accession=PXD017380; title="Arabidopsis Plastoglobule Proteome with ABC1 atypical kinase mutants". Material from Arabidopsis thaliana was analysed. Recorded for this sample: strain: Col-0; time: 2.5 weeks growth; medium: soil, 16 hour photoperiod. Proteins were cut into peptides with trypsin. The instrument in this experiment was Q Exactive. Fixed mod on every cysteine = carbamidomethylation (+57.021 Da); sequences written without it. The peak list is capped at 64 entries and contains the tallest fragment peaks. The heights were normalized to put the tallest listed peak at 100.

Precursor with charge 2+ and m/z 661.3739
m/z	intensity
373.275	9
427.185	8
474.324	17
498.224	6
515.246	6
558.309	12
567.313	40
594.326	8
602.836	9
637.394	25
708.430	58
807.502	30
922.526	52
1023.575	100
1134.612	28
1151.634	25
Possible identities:
1. VAQTDVAYTLIK [99%]
Chemical formula: C60H100N14O19 | Theoretical neutral mass: 1320.7289 Da | Share of listed intensity explained: 88% | Cleavages seen: 6 of 11 | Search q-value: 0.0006
Fragment assignments: 1023.575 [y(9)]; 708.430 [y(6)]; 922.526 [y(8)]; 567.313 [y(10)-H2O++]; 807.502 [y(7)]; 1134.612 [y(10)-NH3]; 637.394 [y(5)]; 1151.634 [y(10)]; 602.836 [y(11)-H2O++]; 498.224 [b(5)-NH3]; 515.246 [b(5)]